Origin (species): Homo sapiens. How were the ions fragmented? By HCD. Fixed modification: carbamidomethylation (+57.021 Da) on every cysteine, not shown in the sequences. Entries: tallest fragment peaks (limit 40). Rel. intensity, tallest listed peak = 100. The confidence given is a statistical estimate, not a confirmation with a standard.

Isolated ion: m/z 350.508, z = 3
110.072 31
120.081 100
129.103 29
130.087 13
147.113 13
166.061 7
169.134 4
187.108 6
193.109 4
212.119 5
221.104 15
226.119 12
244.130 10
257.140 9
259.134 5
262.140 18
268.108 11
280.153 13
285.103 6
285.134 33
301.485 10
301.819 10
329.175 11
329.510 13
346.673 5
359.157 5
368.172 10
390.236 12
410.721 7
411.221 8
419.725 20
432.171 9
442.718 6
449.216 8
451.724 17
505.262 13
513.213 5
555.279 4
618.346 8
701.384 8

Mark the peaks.
immonium H = 110.072 | immonium F = 120.081 | y1-H2O = 129.103 | y1-NH3 = 130.087 | y1 = 147.113 | y3-NH3^2 = 187.108 | y2-H2O = 244.130 | a2 = 257.140 | y2 = 262.140 | int. HM(+15.99) = 285.103 | b2 = 285.134 | y7^3 = 301.485 | y7^3+i = 301.819 | prec-CH4SO^3 = 329.175 | prec-CH4SO^3+i = 329.510 | int. DKD = 359.157 | b3-CH4SO = 368.172 | y3 = 390.236 | y7-CH4SO^2 = 419.725 | b3 = 432.171 | y7-H2O^2 = 442.718 | y7^2 = 451.724 | y4 = 505.262 | int. HM(+15.99)LD = 513.213 | y5 = 618.346 | y6-CH4SO = 701.384

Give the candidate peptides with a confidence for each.
FHM(+15.99)LDKDK - 99%